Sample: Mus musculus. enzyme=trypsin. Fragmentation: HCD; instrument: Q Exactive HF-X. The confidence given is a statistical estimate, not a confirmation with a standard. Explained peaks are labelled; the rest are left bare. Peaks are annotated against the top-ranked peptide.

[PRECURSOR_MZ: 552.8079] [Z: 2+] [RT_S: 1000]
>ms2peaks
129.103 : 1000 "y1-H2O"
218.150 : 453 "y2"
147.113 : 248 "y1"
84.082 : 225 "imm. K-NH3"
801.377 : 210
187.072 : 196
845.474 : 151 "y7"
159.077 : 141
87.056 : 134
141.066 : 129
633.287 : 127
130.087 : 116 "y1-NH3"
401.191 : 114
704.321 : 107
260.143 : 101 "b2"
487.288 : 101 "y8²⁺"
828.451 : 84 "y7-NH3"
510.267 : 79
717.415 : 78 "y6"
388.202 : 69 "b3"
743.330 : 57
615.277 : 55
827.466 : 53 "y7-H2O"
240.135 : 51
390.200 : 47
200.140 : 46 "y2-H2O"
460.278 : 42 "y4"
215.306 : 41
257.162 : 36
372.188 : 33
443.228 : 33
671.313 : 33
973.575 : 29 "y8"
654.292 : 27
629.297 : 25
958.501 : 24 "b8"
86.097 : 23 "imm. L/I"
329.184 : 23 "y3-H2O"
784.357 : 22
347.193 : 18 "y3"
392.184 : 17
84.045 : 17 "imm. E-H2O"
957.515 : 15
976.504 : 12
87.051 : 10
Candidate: MKQKELEAK (0.99)
Calculated mass: 1103.6009 Da
Bonds covered: 7 of 8
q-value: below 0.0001
Protein match: Kinesin-like protein KIF22 (Kif22, Q3V300)
Position in protein: 482-490
Species: Mus musculus
Neutral mass: 1103.601 Da
Order not shown by the fragments: K4-E5